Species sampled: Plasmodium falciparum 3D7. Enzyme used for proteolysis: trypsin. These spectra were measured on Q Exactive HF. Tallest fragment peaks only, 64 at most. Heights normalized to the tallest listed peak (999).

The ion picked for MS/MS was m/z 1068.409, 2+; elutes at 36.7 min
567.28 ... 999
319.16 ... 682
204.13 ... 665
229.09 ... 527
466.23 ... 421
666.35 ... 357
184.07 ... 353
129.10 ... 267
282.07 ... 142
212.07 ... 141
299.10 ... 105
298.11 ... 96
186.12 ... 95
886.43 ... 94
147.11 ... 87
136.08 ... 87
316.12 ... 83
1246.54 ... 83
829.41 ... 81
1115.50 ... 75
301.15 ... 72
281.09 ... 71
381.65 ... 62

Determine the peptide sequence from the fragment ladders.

The precursor appears at m/z 1068.409 with charge 2+; its neutral mass is 2134.803 Da.

y ions read from the C-terminal end; the starting point is water plus a proton (19.018):
y1 147.11: +128.09 = K
y2 204.13: +57.02 = G
y3 319.16: +115.03 = D
y4 466.23: +147.07 = F
y5 567.28: +101.05 = T
y6 666.35: +99.07 = V
y7 829.41: +163.06 = Y
y8 886.43: +57.02 = G
y10 1115.50: +229.07 = a gap (could be D + N, in either order)
y11 1246.54: +131.04 = M
Step from the final y ion to the whole peptide (MH+): 889.27 = a stretch of undetermined residues

b ions in order from the N-terminus, measured from a proton (1.007):
b2 229.09: +228.08 = a gap (could be M + P, or N + N, in either order)
b3 316.12: +87.03 = S

From b 316.12, y 1246.54 and the neutral mass: 574.16 = a stretch of undetermined residues

Partial sequence: [gap 228.08]S[gap 574.16]M[gap 229.07]GYVTFDGK.

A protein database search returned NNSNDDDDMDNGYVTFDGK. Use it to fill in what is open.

The gap of 228.08 is NN, calculated 228.086.
The gap of 574.16 is NDDDD, calculated 574.151.
The gap of 229.07 is DN, calculated 229.070.
The peptide's calculated mass is 2134.802 Da.

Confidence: near certain
Peaks accounted for:
y1-H2O: 129.10
imm Y: 136.08
y1: 147.11
y2-H2O: 186.12
y2: 204.13
b2-NH3: 212.07
b2: 229.09
b3-H2O: 298.11
b3-NH3: 299.10
y3-H2O: 301.15
b3: 316.12
y3: 319.16
y4: 466.23
y5: 567.28
y6: 666.35
y7: 829.41
y8: 886.43
y10: 1115.50
y11: 1246.54